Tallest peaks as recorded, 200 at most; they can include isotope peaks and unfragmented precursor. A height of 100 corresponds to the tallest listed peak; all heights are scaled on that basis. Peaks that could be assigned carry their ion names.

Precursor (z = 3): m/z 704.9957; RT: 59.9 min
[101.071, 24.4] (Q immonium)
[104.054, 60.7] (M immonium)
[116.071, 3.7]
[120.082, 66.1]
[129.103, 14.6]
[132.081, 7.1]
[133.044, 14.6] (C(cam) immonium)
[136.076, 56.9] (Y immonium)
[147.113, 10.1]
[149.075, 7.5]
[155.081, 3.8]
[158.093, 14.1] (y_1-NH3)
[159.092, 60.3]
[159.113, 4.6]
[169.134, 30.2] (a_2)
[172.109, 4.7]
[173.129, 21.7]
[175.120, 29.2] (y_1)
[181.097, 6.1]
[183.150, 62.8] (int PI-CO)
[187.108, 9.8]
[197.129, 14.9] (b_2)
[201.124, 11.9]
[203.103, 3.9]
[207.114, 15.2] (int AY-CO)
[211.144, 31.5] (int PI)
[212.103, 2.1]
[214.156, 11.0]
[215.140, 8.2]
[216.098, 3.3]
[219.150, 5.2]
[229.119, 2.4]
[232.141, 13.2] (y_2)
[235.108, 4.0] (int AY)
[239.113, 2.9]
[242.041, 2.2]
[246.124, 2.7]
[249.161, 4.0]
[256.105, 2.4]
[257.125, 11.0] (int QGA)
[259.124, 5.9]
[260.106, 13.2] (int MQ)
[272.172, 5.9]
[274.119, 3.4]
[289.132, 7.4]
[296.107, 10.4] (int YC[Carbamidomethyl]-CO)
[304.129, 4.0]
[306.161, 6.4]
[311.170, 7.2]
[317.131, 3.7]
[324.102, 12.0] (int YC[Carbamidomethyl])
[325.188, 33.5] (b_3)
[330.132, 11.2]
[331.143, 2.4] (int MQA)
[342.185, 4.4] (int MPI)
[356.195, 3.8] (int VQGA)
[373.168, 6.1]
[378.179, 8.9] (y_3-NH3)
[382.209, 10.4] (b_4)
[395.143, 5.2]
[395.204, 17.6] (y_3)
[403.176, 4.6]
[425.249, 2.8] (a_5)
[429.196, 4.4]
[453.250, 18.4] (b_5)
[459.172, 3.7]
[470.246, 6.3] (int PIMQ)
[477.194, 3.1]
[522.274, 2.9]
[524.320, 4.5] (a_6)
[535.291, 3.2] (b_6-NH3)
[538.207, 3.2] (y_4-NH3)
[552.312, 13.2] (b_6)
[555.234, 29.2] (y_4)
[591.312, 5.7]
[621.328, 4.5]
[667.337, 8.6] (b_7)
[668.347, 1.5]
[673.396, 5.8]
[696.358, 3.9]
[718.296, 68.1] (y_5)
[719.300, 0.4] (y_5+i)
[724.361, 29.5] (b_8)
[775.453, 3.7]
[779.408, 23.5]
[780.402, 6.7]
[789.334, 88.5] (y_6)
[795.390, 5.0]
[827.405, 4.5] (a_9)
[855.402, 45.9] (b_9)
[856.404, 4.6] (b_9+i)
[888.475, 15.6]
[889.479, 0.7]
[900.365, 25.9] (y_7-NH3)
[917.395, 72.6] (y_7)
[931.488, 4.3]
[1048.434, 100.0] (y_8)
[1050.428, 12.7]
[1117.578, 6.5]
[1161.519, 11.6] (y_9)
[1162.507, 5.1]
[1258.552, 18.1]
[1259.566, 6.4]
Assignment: PVQGAVDGMPIMQAYC[Carbamidomethyl]YGR
Probability: 0.99
Not ruled out: n/a
Elemental formula: C91H141N25O27S3
Theoretical neutral mass: 2111.9591 Da
Matched intensity: 68%
Bond coverage: 17 of 18
Source protein: 5'-Nucleotidase C-terminal domain-containing protein (HMPREF9195_01411, A0AA87NRB0)
Protein positions: 273-291
Observed mass: 2111.965 Da
Residues the ladder does not order: P1-V2

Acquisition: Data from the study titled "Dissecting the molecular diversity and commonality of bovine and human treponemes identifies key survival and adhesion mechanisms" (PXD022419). Sample conditions: material: cell pellet. Proteolytic enzyme: trypsin. The data come from Q Exactive.